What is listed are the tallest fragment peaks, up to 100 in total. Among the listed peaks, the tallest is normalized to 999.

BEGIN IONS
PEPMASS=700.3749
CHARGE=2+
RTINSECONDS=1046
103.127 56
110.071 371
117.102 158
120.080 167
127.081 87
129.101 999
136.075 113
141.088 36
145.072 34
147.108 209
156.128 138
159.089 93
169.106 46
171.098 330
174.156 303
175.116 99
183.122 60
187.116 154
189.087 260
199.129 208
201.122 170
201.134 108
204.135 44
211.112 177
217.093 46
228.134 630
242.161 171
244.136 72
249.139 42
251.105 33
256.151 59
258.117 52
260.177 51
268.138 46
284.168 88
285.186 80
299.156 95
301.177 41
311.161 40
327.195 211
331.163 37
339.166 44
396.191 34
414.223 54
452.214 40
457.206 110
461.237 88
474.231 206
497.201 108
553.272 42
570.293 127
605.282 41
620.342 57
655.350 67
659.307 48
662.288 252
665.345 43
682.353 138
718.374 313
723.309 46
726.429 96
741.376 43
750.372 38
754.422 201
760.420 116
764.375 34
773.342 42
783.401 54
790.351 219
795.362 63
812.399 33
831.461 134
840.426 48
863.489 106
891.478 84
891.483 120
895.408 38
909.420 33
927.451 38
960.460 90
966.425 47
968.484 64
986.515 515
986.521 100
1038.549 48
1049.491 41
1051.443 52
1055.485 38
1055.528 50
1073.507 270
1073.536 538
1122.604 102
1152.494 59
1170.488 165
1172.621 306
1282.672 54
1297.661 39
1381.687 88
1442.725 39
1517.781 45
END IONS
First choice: VQVSPEVSIQEGK (near certain, 99%)
Elemental formula: C60H102N16O22
Explained intensity: 27%
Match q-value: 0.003
Observed mass: 1398.735 Da
Peak labels: 129.101 y1-H2O, 204.135 y2, 228.134 b2, 461.237 y4, 760.420 y7, 986.515 y9, 1055.528 y10-H2O, 1073.536 y10, 1172.621 y11, 1282.672 y12-H2O

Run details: The digest was prepared with trypsin.